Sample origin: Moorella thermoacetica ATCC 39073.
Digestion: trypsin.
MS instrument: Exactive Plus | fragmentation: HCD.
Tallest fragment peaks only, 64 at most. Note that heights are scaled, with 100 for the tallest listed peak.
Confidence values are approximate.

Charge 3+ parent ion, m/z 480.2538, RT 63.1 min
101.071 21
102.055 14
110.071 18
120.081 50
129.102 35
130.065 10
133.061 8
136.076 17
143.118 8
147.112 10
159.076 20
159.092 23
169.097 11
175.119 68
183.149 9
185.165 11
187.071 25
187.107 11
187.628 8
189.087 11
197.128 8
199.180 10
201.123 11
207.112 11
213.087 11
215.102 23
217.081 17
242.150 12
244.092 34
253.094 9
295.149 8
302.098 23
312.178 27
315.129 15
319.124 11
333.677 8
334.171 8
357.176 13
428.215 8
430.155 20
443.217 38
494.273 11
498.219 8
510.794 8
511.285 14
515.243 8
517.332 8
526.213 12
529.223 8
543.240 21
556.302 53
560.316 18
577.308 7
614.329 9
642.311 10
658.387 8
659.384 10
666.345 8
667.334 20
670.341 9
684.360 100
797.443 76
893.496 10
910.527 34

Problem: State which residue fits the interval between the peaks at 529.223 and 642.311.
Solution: The separation is 113.088, consistent with leucine or isoleucine (L/I) at residue mass 113.084.

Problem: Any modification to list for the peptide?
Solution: No, nothing to report.

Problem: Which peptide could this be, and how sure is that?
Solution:
#1 VDADQLIQLMHR, probability 0.99

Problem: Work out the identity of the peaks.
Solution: {"immonium Q": 101.071, "immonium H": 110.071, "internal DA-CO": 159.076, "y1": 175.119, "internal DA": 187.071, "a2": 187.107, "b2": 215.102, "internal QL": 242.150, "internal DQ": 244.092, "y2-NH3": 295.149, "internal DAD": 302.098, "y2": 312.178, "internal ADQ": 315.129, "y5-NH3 2+": 334.171, "internal DQL": 357.176, "internal ADQL": 428.215, "internal DADQ": 430.155, "y3": 443.217, "y8-NH3 2+": 511.285, "b5": 529.223, "y4": 556.302, "y9 2+": 577.308, "b6": 642.311, "y5-NH3": 667.334, "y11 2+": 670.341, "y5": 684.360, "y6": 797.443, "y7-NH3": 893.496, "y7": 910.527}